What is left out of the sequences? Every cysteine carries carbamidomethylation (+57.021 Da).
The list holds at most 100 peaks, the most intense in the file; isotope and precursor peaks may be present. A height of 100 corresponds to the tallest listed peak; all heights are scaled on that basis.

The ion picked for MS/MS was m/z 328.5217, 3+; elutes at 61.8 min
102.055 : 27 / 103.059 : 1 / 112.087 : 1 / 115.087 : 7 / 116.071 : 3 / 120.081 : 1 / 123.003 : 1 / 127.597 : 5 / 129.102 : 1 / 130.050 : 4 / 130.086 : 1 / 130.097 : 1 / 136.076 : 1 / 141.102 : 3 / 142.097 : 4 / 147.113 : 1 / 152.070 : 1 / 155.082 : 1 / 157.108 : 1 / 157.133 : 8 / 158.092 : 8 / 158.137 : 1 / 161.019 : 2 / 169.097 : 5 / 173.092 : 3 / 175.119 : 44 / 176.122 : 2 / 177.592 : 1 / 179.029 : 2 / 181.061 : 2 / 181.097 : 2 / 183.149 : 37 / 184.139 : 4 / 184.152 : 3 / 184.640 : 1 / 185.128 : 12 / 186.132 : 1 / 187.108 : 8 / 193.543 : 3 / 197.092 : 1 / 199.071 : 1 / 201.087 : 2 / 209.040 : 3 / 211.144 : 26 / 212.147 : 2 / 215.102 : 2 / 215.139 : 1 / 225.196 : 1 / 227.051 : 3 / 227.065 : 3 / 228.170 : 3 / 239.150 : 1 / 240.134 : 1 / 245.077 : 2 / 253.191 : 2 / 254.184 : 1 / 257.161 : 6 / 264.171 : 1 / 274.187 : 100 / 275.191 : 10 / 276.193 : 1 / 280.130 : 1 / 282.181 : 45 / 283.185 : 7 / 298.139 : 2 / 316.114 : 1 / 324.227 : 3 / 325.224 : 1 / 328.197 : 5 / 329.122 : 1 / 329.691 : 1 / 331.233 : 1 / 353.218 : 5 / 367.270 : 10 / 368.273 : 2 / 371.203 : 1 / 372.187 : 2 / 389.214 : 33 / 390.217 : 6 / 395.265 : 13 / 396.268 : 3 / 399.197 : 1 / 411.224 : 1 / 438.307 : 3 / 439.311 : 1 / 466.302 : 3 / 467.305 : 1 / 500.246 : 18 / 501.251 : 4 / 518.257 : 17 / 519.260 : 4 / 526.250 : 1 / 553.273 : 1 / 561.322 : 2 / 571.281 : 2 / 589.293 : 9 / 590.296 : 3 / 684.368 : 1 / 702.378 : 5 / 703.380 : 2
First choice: LAPLAEDVR
How sure: almost certain, 99%
Calculated monoisotopic mass: 982.5447 Da
Error: -1.5 ppm
Bond coverage: 7 of 8
From protein: Apolipoprotein A-IV (APOA4, P06727)
Location: 267-275
Protein's organism: Homo sapiens
Neutral mass: 982.543 Da
Residues whose order the peaks leave open: L1-A2
Assigned peaks:
y2: 274.19
b3: 282.18
y1: 175.12
int PL-CO: 183.15
y3: 389.21
imm. E: 102.06
int PL: 211.14
y4-H2O: 500.25
y4: 518.26
b4: 395.27
b2: 185.13
y2 M+1: 275.19
a4: 367.27
y5: 589.29
a2: 157.13
y1-NH3: 158.09
int DV-CO: 187.11
b3 M+1: 283.19
y2-NH3: 257.16
y3 M+1: 390.22
int APLA: 353.22
y6: 702.38
int AP: 169.10
y4 M+1: 519.26
y4-H2O M+1: 501.25
a5: 438.31
int PL-CO M+1: 184.15
b5: 466.30
y5 M+1: 590.30
int AP-CO: 141.10
int AE-CO: 173.09
b4 M+1: 396.27
int ED-H2O: 227.07
y5-H2O: 571.28
y1 M+1: 176.12
int AE: 201.09
int PL M+1: 212.15
int DV: 215.10
y3-NH3: 372.19
int ED: 245.08
a4 M+1: 368.27
y6 M+1: 703.38
imm. R-NH3: 112.09
imm. E M+1: 103.06
int PLAE: 411.22
y1-H2O: 157.11
a2 M+1: 158.14
a5 M+1: 439.31
y3-H2O: 371.20
a3: 254.18
int AED: 316.11
b5 M+1: 467.31
b2 M+1: 186.13
y2 M+2: 276.19
b3-H2O: 264.17
int PLAED: 526.25
y6-H2O: 684.37

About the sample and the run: The sample analysed here came from Homo sapiens. The sample: extract: depleted plasma, basic reversed-phase peptide fraction; fraction: 4. Enzyme used for proteolysis: trypsin. Spectra were acquired by HCD fragmentation.